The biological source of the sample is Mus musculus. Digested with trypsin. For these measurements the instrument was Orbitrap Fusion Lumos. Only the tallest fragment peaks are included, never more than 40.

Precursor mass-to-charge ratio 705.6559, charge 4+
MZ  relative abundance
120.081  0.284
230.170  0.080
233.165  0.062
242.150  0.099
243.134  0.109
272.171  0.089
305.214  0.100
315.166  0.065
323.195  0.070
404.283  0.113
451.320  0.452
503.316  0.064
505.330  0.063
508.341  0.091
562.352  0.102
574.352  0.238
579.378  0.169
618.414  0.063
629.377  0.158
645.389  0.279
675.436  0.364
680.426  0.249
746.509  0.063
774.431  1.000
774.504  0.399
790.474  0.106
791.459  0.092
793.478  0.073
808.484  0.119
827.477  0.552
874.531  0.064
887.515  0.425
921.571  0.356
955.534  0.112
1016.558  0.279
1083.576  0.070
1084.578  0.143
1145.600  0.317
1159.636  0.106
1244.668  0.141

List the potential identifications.
[+304.2071]-PTAAELEEVLQVNSLIQTQK[+304.2071]
P(correct): 99%
Other candidates: none found

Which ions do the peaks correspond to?
b5 at 774.431 | y1 at 451.320 | b6 at 887.515 | y5 at 921.571 | b8 at 1145.600 | b4 at 645.389 | b7 at 1016.558 | y3 at 680.426 | b3 at 574.352 | y2 at 579.378 | b9 at 1244.668 | y4 at 808.484 | internal-EL at 243.134 | y4-H2O at 790.474 | y2-NH3 at 562.352 | whole tag at 305.214 | internal-LQ at 242.150 | y4-NH3 at 791.459 | internal-NSL at 315.166 | b2 at 503.316

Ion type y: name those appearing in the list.
y1, y2, y3, y4 and y5.

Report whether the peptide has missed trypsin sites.
No, none.